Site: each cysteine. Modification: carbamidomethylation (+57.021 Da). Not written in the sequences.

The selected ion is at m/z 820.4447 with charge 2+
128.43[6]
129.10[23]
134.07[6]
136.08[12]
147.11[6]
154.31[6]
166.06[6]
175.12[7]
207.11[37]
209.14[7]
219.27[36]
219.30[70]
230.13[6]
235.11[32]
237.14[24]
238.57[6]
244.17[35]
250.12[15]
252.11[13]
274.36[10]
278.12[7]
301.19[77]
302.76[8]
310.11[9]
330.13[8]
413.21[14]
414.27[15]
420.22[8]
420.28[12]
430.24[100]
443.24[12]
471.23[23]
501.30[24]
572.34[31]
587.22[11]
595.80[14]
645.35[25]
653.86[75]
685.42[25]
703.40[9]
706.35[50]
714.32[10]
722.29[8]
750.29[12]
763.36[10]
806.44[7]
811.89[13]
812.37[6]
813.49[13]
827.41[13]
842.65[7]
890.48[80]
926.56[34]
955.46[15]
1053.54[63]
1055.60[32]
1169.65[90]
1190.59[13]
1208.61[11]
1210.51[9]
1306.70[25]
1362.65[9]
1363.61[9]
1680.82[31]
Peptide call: AYVHNELQIASIGPK, 0.99
Modifications: none
Formula: C74H118N20O22
Theoretical neutral mass: 1638.8730 Da
Intensity explained: 52%
Cleavages seen: 13 of 14
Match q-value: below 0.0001
Fragment ions: 1169.65 y11+; 301.19 y3+; 653.86 y12++; 207.11 a2+; 244.17 y2+; 926.56 y9+; 1055.60 y10+; 235.11 b2+; 572.34 y6+; 645.35 y12-NH3++; 1306.70 y12+; 685.42 y7+; 237.14 internal VH; 501.30 y5+; 471.23 b4+; 129.10 y1-H2O+; 955.46 b8+; 414.27 y4+; 252.11 internal HN; 827.41 b7+; 813.49 y8+; 443.24 a4+; 136.08 imm Y; 1208.61 b11-H2O+; 714.32 b6+; 703.40 y13++; 209.14 internal VH-CO; 147.11 y1+
Further peaks fit a co-eluting peptide: NYGDHYAIFEPGTR (2+), giving 175.12 y1+; 430.24 y4+; 587.22 b5+; 706.35 y6+; 890.48 y8+; 1053.54 y9+; 1190.59 y10+; 1210.51 b10+; 1362.65 y12+

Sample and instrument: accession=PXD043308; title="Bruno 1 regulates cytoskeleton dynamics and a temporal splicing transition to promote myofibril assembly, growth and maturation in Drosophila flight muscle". This sample is of Drosophila melanogaster origin. Proteins were subjected to digestion with trypsin. Instrument: Q Exactive HF, HCD.